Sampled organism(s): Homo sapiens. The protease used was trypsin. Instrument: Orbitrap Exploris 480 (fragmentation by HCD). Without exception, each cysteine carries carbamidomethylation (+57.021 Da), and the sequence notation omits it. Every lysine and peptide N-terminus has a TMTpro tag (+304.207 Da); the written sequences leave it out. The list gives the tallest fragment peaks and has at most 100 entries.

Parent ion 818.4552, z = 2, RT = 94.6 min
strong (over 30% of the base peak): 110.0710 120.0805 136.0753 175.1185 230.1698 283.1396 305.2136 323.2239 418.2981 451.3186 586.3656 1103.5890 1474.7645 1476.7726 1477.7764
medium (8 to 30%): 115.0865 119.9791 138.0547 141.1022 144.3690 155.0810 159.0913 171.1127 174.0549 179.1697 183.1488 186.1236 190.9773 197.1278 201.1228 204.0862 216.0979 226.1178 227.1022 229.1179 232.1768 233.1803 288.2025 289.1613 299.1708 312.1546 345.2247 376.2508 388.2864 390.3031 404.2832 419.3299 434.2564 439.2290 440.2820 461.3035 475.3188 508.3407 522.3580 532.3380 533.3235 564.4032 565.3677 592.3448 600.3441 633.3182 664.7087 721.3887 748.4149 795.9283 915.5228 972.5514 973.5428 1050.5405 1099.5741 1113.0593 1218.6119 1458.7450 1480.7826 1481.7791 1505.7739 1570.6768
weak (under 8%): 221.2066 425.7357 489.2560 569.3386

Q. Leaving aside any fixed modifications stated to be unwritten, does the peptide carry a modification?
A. Yes: deamidation on N2.

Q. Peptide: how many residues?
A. A total of 12 residues.

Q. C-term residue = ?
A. It is arginine (R).

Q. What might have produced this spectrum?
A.
1. LN[Deamidated]MGITDLQGLR (confidence 99%)

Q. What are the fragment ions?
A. y(1)+ = 175.1185, intact tag = 305.2136, y(5)+ = 586.3656, y(10)+ = 1103.5890, b(1)+ = 418.2981, b(2)+ = 533.3235, b(4)+ = 721.3887, y(11)+ = 1218.6119, b(7)+ = 1050.5405, a(1)+ = 390.3031, y(9)+ = 972.5514, y(8)+ = 915.5228, y(2)+ = 288.2025, y(3)+ = 345.2247, int(LQG) = 299.1708, y(5)-NH3+ = 569.3386

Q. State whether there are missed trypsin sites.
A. No, none.